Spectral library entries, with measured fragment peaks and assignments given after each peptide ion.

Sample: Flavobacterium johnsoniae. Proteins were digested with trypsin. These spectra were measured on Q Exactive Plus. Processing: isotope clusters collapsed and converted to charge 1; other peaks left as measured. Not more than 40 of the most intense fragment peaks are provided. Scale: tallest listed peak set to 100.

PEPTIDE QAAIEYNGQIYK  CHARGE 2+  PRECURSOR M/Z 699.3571
	101.071 = 9.7 [a1]
	110.071 = 27.8
	120.081 = 9.8
	129.103 = 33.9 [y1-H2O]
	130.086 = 17.6 [y1-NH3]
	136.075 = 27.6 [immonium Y]
	143.118 = 10.1
	147.113 = 24.6 [y1]
	154.097 = 10.5
	155.081 = 11.7
	157.134 = 12.9
	159.076 = 8.7
	172.108 = 25.6 [a2]
	175.119 = 9.7
	182.092 = 19.5 [b2-H2O]
	186.087 = 9.2 [int(GQ)]
	200.103 = 43.3 [b2]
	240.098 = 19.6
	253.129 = 15.1 [b3-H2O]
	254.113 = 13.0 [b3-NH3]
	271.141 = 34.4 [b3]
	310.175 = 34.3 [y2]
	339.202 = 24.9
	366.211 = 8.4 [b4-H2O]
	367.198 = 14.1 [b4-NH3]
	489.236 = 10.3
	495.258 = 12.9 [b5-H2O]
	608.338 = 21.2 [y5]
	722.383 = 20.2 [y6]
	795.391 = 27.1
	885.447 = 83.4 [y7]
	957.441 = 20.7 [b9-H2O]
	977.473 = 35.2
	996.469 = 9.0 [y8-H2O]
	1014.492 = 100.0 [y8]
	1034.484 = 8.3
	1127.564 = 19.2 [y9]
	1198.599 = 42.8 [y10]
	1292.608 = 32.7
	1379.703 = 62.2
Probability: 0.99